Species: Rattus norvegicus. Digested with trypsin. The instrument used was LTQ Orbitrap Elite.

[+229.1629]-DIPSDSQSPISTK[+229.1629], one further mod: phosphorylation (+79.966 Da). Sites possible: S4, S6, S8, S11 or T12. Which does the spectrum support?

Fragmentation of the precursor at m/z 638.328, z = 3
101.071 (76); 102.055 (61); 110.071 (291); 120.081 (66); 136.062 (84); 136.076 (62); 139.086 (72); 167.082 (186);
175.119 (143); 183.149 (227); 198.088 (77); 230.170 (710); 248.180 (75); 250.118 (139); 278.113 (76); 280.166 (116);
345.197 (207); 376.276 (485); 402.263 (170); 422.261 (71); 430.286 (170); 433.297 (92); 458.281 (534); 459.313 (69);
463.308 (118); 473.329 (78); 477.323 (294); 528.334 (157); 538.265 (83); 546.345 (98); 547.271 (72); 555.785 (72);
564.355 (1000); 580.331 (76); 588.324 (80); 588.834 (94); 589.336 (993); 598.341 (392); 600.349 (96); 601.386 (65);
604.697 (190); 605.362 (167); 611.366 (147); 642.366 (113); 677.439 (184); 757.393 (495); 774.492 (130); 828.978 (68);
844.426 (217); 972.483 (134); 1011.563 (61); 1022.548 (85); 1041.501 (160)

Result: site S8, [+229.1629]-DIPSDSQS[+79.9663]PISTK[+229.1629]. Modification at S8 explains b6 at 844.426 and b7 at 972.483; modification at S6 does not. Supporting ion data: y3 at 564.355, y4 at 677.439 and y5 at 774.492. Fit: S8, not S11. On the basis of b5 at 757.393, b6 at 844.426 and b7 at 972.483, the site that fits is S8, not S4.

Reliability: 0.99
Marked peaks:
- imm Q, 101.071
- tag ion, 230.170
- b1, 345.197
- y1, 376.276
- y6-H3PO4^2, 422.261
- a2, 430.286
- b2, 458.281
- y2-H2O, 459.313
- y2, 477.323
- y3-H2O, 546.345
- y3, 564.355
- b4, 642.366
- y4, 677.439
- b5, 757.393
- y5, 774.492
- b6, 844.426
- b7, 972.483
- b8-H3PO4, 1041.501